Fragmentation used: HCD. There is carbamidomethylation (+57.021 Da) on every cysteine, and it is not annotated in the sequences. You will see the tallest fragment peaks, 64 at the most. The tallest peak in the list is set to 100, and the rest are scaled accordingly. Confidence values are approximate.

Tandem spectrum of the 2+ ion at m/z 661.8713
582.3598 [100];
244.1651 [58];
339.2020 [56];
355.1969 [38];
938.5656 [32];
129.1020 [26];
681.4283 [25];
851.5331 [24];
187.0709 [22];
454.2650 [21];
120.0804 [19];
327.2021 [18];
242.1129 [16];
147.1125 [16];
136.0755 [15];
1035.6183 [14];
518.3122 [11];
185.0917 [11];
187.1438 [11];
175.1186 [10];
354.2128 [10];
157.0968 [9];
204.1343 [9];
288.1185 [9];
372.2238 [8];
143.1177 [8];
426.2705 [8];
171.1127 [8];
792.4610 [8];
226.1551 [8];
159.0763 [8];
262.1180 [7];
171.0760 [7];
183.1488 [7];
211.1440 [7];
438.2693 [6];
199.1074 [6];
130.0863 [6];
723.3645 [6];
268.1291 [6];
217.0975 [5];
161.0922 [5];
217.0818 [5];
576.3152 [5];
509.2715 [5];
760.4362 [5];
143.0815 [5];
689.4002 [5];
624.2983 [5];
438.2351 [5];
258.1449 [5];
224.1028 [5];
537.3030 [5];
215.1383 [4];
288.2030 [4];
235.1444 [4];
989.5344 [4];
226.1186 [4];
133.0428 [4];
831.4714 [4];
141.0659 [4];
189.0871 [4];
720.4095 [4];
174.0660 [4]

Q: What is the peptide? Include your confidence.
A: ADTPSGLVPLQPK
ID confidence: 99%
Runners-up: none found

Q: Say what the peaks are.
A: {"y5": 582.3598, "y2": 244.1651, "internal PLQ": 339.2020, "y3-NH3": 355.1969, "y9": 938.5656, "y1-H2O": 129.1020, "y6": 681.4283, "y8": 851.5331, "b2": 187.0709, "internal PSGLV": 454.2650, "internal PSG": 242.1129, "y1": 147.1125, "y10": 1035.6183, "y10 2+": 518.3122, "internal PS": 185.0917, "y3-H2O": 354.2128, "internal PS-CO": 157.0968, "b3": 288.1185, "y3": 372.2238, "internal GL-CO": 143.1177, "y8 2+": 426.2705, "internal GL": 171.1127, "y2-H2O": 226.1551, "a2": 159.0763, "internal PL-CO": 183.1488, "internal PL": 211.1440, "internal VPLQ": 438.2693, "internal TP": 199.1074, "y1-NH3": 130.0863, "b8-H2O": 723.3645, "internal DT": 217.0818, "b7-H2O": 624.2983, "internal SGL": 258.1449, "internal PSG-H2O": 224.1028, "internal QP": 226.1186, "internal DT-CO": 189.0871}

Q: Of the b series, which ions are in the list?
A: b2 and b3.

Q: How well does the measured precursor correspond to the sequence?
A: Theoretical m/z = 661.8694, thus error = +2.9 ppm.

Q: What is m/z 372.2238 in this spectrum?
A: The ion at m/z 372.2238 is y3, corresponding to the last 3 residues (QPK), charge 1+.

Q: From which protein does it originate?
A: SWI/SNF complex subunit SMARCC2 (SMARCC2, Q8TAQ2), residues 535 to 547.